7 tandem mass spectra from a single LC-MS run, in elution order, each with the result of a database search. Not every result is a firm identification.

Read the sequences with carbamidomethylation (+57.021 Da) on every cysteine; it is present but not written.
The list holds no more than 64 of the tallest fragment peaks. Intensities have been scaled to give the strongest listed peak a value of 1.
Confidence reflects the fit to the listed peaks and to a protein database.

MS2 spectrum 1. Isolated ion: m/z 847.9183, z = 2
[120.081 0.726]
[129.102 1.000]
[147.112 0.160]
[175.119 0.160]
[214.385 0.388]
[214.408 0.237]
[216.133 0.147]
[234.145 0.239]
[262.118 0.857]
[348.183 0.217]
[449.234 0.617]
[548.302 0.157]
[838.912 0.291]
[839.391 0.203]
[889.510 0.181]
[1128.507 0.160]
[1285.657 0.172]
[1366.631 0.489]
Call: FNFSGDHNKVVTNSK isolated at M+1, 99%
Explained intensity: 74% | Bonds covered: 8 of 14 | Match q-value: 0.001
Ions assigned: immonium F 120.081, y1-18 129.102, y1 147.112, y2-18 216.133, y2 234.145, b2 262.118, y3 348.183, y4 449.234, y5 548.302, precursor-17^2 838.912, y8 889.510, y12 1285.657

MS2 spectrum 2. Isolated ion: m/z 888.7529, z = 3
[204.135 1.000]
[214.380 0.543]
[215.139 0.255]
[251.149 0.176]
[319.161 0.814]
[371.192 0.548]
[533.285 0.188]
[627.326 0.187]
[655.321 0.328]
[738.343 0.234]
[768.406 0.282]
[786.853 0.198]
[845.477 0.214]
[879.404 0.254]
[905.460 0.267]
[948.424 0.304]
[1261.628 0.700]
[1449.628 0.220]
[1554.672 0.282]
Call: LEQFHLHWGADDNRGSEHTIDGK isolated at M+2, 75%; alternatively LEQFHLHWGADDN(+0.98)RGSEHTIDGK isolated at M+1, 10%
The 1 Da shift has two readings: isotope or deamidation.
Ions assigned, assuming the first: y2 204.135, a2 215.139, internal-HL 251.149, y3 319.161, b3 371.192, y5 533.285, a5 627.326, b5 655.321, b6 768.406, y16^2 879.404, b7 905.460, b12 1449.628, y15-17 1554.672

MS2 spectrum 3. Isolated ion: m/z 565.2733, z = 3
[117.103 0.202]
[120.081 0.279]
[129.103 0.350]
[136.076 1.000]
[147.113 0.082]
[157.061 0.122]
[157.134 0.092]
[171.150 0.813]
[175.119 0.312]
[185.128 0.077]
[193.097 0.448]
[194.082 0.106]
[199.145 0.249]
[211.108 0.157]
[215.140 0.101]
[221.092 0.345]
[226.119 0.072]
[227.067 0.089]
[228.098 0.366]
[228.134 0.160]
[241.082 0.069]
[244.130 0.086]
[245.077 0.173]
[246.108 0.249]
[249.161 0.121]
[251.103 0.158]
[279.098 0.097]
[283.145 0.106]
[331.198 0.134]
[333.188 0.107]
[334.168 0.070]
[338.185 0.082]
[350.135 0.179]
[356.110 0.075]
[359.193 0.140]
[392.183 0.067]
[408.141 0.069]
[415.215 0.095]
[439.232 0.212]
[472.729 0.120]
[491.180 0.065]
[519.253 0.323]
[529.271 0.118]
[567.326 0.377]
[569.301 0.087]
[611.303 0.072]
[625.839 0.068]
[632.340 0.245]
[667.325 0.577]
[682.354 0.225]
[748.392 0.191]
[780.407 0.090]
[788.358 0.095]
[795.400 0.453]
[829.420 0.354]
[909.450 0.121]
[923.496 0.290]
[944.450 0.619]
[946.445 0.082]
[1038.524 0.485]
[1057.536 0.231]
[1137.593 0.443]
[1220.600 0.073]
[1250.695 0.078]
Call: VQEDYLDFDKTYR isolated at M+2, 99%
Explained intensity: 34% | Bonds covered: 10 of 12 | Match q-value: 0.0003
Ions assigned: immonium F 120.081, immonium Y 136.076, y1 175.119, b2-17 211.108, b2 228.134, y2 338.185, internal-DYL 392.183, internal-EDY 408.141, y6^2 415.215, y3 439.232, y7^2 472.729, y8^2 529.271, y4 567.326, y5 682.354, y12-17^2 788.358, y6 829.420, y7 944.450, y8 1057.536, y9 1220.600

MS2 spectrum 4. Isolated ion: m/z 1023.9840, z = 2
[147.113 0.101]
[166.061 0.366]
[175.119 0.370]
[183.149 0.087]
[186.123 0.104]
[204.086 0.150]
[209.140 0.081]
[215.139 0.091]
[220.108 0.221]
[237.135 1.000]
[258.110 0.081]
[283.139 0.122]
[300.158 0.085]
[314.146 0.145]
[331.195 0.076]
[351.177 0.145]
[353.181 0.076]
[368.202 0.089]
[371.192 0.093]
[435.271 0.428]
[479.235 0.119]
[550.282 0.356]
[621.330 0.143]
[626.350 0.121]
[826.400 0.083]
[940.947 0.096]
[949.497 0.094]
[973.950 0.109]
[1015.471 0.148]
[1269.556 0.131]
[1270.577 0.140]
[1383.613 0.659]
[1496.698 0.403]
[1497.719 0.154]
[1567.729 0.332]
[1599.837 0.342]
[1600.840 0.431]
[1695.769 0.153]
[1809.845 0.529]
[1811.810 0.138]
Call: VHNQALNCCSQLADLFR isolated at M+1, 99%
Explained intensity: 56% | Bonds covered: 11 of 16 | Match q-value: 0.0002
Ions assigned: y1 175.119, a2 209.140, b2 237.135, internal-NQA 314.146, b3 351.177, y3 435.271, b4 479.235, b5 550.282, y5 621.330, y8 949.497, y16^2 973.950, y10 1269.556, y11 1383.613, y13 1567.729, y14 1695.769, y15 1809.845

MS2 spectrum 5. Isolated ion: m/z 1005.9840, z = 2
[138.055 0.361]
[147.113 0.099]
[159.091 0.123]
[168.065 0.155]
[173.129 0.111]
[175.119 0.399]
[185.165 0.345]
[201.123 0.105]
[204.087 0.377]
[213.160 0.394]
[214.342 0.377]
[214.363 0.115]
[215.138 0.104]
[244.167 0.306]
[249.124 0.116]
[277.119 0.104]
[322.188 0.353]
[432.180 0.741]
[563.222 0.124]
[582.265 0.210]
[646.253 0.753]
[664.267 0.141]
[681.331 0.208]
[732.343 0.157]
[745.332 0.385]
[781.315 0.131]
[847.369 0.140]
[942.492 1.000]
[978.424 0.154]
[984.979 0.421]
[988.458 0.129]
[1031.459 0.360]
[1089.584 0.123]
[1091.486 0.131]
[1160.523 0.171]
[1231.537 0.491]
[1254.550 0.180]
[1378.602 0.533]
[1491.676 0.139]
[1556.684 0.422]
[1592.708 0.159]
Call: VLIQ(+0.98)SSQYLMDSAHDFR, 75%; alternatively VLIQSSQYLMDSAHDFR isolated at M+1, 15%
The 1 Da shift has two readings: isotope or deamidation.
Ions assigned, assuming the first: y1 175.119, a2 185.165, b2 213.160, y2 322.188, y6 732.343, y7 847.369, y9 1091.486, y10 1254.550, y13 1556.684

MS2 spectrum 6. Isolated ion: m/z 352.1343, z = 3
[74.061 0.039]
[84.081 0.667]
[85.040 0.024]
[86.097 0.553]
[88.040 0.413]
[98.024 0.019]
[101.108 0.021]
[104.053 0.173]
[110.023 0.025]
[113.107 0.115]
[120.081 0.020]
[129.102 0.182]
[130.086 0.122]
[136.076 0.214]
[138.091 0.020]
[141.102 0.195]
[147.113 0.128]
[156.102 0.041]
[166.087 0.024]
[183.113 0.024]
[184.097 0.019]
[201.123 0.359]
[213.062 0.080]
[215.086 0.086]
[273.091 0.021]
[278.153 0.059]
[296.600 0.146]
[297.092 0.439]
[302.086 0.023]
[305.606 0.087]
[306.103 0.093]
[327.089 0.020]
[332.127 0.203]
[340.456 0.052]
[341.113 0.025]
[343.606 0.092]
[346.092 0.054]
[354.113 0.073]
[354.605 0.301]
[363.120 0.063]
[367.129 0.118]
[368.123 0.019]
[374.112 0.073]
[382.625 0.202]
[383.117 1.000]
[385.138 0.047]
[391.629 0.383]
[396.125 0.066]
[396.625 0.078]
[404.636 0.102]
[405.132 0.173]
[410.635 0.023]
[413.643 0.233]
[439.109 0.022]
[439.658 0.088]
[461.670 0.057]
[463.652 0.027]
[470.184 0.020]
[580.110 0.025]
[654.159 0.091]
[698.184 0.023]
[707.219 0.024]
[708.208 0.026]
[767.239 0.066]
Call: DLTDYMMK plus a calcium ion in place of two protons (+37.947 Da), site not determined, 90%
Ions assigned: y1^2 74.061, immonium K-17 84.081, immonium L/I 86.097, a1 88.040, immonium K 101.108, immonium M 104.053, y1-18 129.102, y1-17 130.086, immonium Y 136.076, y1 147.113, a2 201.123, y2 278.153, y5-18^2 354.113, y5-17^2 354.605, y5^2 363.120, y6-18^2 404.636, y6-17^2 405.132, y6^2 413.643, y7-17^2 461.670, y7^2 470.184, y5-18 707.219, y5-17 708.208

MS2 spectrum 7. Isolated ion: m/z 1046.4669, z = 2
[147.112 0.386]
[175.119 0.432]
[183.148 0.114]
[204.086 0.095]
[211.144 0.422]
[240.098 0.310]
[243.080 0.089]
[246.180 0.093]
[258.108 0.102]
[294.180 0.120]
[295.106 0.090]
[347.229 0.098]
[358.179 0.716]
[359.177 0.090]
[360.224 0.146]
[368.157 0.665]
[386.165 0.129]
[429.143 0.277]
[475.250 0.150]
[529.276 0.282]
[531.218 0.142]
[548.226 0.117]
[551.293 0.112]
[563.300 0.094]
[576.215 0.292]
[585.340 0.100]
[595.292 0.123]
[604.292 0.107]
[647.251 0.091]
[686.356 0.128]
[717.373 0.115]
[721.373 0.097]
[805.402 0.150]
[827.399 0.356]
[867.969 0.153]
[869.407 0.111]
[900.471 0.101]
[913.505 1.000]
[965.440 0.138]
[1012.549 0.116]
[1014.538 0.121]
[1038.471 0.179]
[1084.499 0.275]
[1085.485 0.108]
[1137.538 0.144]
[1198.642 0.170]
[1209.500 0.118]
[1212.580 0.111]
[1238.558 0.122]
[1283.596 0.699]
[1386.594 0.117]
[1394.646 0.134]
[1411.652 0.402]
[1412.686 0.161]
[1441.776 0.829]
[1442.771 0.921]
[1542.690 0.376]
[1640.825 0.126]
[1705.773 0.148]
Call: EQQYMQAQQEFENYVR isolated at M+1, 99%
Explained intensity: 31% | Bonds covered: 9 of 15 | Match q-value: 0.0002
Ions assigned: y1 175.119, b2-18 240.098, b2 258.108, b3-18 368.157, b3 386.165, b4-18 531.218, y4 551.293, y6 827.399, y8 1084.499, y10 1283.596, y11-17 1394.646, y11 1411.652, y12 1542.690, y13 1705.773

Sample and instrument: Sample source (organism): Dreissena polymorpha. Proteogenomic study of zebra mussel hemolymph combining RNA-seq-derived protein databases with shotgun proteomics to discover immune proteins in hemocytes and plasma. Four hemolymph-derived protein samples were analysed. Digestion was done with trypsin. For these measurements the instrument was Q Exactive.